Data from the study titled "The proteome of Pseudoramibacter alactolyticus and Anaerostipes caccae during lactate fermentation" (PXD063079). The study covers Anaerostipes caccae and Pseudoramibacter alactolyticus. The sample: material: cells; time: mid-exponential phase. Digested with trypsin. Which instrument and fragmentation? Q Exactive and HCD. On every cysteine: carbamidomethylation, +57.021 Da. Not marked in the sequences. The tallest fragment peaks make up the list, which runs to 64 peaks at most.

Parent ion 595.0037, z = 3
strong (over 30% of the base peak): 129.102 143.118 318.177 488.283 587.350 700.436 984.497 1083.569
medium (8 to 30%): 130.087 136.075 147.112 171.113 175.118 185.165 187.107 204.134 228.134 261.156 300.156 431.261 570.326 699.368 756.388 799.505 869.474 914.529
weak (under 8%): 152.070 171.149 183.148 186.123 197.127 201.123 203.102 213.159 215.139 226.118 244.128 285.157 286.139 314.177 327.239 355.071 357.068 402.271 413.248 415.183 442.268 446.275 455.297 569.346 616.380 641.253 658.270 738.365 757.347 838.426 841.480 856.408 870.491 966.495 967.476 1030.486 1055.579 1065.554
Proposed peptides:
* KVVQDEGLDVIVGIGGGK - 99%
Mods: none; Molecular formula: C78H135N21O26; Bond coverage: 15 of 17; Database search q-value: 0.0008; From protein: Glycerol dehydrogenase (HMP0721_1095, E6MGG2); Stretches of unproven order: K1-V3
Interpreted peaks:
ion	m/z
y1-H2O+	129.10
y1-NH3+	130.09
internal GL-CO	143.12
y1+	147.11
internal GL	171.11
internal VI-CO	185.17
y2-H2O+	186.12
y2-NH3+	187.11
y2+	204.13
internal VI	213.16
internal VQ	228.13
y3-NH3+	244.13
y3+	261.16
internal GIGG	285.16
internal GLD	286.14
internal EGL	300.16
y4+	318.18
b3+	327.24
internal DEGL	415.18
y5+	431.26
b4+	455.30
y6+	488.28
b5+	570.33
y7+	587.35
b6+	699.37
y8+	700.44
b7+	756.39
y9+	799.51
a8+	841.48
b8+	869.47
y10+	914.53
b9-H2O+	966.50
b9-NH3+	967.48
b9+	984.50
a10+	1055.58
b10-H2O+	1065.55
b10+	1083.57